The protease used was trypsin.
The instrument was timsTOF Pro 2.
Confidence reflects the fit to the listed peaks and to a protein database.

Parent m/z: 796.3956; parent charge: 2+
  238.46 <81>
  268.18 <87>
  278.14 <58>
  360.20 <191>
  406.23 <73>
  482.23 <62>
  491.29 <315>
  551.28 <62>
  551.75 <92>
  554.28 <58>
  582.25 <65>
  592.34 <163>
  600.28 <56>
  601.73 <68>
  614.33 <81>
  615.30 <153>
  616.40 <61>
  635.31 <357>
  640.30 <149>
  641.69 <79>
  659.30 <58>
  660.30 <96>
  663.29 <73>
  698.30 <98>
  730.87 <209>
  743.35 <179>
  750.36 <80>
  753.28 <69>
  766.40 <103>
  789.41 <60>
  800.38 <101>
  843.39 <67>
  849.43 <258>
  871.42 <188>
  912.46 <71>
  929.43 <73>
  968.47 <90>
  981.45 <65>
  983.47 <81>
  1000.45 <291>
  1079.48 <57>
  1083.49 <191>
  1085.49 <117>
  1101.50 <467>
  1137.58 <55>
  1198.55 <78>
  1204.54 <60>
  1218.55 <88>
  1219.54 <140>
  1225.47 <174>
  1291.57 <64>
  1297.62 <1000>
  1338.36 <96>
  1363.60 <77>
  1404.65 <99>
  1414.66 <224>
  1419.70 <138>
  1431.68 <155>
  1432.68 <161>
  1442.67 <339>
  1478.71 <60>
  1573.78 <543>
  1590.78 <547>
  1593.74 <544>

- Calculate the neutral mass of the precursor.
  1590.777 Da, i.e. (m/z − 1.00728) × 2.

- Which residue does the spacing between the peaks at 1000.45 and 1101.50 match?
  Taking the difference yields 101.05, in agreement with threonine (T), residue mass 101.05.

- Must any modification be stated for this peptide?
  Modifications to report: none.

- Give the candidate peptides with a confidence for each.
  ATKSPEEGAETPVYL
Match probability: 0.99

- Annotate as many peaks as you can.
  b13 = 1297.62; b11 = 1101.50; b14-H2O = 1442.67; y4 = 491.29; b10 = 1000.45; y8 = 849.43; b11-H2O = 1083.49; b9 = 871.42; b7 = 743.35; y5 = 592.34; b13-H2O(2+) = 640.30; y13 = 1419.70; b8 = 800.38; b12 = 1198.55